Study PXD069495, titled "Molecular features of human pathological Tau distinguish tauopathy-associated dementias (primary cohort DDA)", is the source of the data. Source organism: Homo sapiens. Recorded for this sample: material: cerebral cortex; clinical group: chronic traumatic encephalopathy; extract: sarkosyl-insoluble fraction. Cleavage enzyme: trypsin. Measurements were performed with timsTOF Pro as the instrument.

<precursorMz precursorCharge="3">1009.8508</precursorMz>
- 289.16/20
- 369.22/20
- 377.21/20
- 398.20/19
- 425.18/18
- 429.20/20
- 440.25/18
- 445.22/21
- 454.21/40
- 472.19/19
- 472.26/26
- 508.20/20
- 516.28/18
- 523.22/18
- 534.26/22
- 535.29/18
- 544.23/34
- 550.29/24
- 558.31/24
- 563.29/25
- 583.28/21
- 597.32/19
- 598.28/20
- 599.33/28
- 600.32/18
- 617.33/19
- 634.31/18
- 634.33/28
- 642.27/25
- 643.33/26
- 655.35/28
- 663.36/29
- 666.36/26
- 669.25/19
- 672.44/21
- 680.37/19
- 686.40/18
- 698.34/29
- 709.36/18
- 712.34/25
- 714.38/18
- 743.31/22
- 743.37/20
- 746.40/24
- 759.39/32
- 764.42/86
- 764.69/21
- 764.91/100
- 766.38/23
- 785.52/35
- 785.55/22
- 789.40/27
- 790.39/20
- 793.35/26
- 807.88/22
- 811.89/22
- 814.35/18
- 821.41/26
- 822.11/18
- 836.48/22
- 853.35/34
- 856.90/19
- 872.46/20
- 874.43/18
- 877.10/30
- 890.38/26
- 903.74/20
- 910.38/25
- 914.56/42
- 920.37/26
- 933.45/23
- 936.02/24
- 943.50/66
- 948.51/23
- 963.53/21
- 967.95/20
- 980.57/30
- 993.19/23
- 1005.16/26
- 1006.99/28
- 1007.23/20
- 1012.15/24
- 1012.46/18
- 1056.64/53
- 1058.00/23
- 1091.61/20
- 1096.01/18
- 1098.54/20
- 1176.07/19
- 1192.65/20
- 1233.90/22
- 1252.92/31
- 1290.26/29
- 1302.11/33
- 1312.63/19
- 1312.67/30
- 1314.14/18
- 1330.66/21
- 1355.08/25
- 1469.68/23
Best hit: SVAFPC[Propionamide]ISTGVFGYPC[Propionamide]EAAAEIVLATLR
Estimated confidence: 0.60
Close rivals: none close
Precursor neutral mass: 3026.531 Da
Fragment matches:
672.44: y6+
764.42: y14++
785.52: y7+
789.40: b7+
914.56: y8+
1056.64: y10+